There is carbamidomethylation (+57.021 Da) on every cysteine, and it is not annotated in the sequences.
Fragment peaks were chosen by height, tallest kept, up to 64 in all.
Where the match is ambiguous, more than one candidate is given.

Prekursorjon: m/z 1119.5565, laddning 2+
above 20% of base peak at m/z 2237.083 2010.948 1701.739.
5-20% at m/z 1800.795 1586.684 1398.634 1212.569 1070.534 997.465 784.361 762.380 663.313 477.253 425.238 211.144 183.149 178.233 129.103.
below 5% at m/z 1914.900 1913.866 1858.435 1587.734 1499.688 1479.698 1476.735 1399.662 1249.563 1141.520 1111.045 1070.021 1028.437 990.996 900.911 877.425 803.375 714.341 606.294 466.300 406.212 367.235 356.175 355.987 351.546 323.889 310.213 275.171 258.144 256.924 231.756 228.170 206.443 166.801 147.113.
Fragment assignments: 147.113 (y1) | 275.171 (y2) | 406.212 (y3) | 477.253 (y4) | 606.294 (y5) | 663.313 (y6) | 762.380 (y7) | 877.425 (y8) | 1028.437 (y9) | 1141.520 (y10) | 1212.569 (y11) | 1398.634 (y12) | 1499.688 (y13) | 1586.684 (y14) | 1701.739 (y15) | 1800.795 (y16) | 900.911 (y16^2+) | 1913.866 (y17) | 2010.948 (y18) | 1070.021 (y19^2+) | 228.170 (b2) | 1476.735 (b13) | 129.103 (y1-H2O) | 258.144 (y2-NH3) | 997.465 (y18-NH3^2+) | 211.144 (b2-NH3) | 1111.045 (parent-NH3^2+) | 310.213 (int. PLV) | 425.238 (int. PLVD)
Likeliest peptide: VKPLVDSTWALEDVGEAMQK plus a sodium ion in place of a proton (+21.982 Da), site not determined
P(correct): 0.90
Neutral mass: 2237.098 Da

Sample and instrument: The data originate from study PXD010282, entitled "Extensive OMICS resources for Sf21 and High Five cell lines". Species listed for the study: Spodoptera frugiperda and Trichoplusia ni. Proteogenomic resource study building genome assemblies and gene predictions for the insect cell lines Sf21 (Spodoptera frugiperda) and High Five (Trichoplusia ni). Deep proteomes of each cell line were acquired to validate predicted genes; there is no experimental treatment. Sample conditions: strain: High Five; material: cells; extract: tryptic peptides, high pH reversed-phase prefractionated; method: MaxQuant Andromeda peak list, HCD FTMS. Protease for the digest: trypsin. Peaks come from MaxQuant's processed lists, in which most multiply charged fragments are given as 1+.